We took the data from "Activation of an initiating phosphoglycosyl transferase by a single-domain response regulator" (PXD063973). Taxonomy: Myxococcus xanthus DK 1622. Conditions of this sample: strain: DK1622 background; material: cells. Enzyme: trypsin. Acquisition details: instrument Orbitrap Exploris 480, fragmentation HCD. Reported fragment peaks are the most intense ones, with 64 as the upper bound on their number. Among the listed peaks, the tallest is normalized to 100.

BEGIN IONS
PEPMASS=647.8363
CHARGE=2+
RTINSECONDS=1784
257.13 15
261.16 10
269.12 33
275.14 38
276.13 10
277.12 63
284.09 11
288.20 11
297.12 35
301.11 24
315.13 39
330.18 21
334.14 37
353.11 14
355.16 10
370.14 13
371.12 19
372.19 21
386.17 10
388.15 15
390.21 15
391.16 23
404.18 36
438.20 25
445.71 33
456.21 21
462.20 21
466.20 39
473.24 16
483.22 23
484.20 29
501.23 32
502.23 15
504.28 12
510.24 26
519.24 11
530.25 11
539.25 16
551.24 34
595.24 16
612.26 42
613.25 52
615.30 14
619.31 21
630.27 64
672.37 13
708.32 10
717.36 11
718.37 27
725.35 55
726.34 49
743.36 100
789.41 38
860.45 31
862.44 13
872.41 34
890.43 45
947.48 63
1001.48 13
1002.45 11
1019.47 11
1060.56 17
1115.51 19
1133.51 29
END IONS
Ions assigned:
288.20  y2 +LR
504.28  y4 +ES
619.31  y5 +D
718.37  y6 +V
789.41  y7 +A
860.45  y8 +A
947.48  y9 +S
1060.56  y10 +L
330.18  b3-H2O
Candidate sequences:
- FSLSAAVDESLR (prob. 90%)
Modifications: none
Molecular formula: C56H91N15O20
Theoretical neutral mass: 1293.6565 Da
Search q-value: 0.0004
Protein match: Glycine--tRNA ligase beta subunit (glyS, Q1D7R9)
Residues: 498-509
Species: Myxococcus xanthus
Stretches of unproven order: F1-S2, E9-S10, L11-R12
Likely co-fragmented peptide: QGDSIELFEGGAA, 2+, precursor 647.30. Ions: y4 275.14, b3 301.11, y5 404.18, b5 501.23, y6 551.24, b6 630.27, b7 743.36, b9 1019.47, b11 1133.51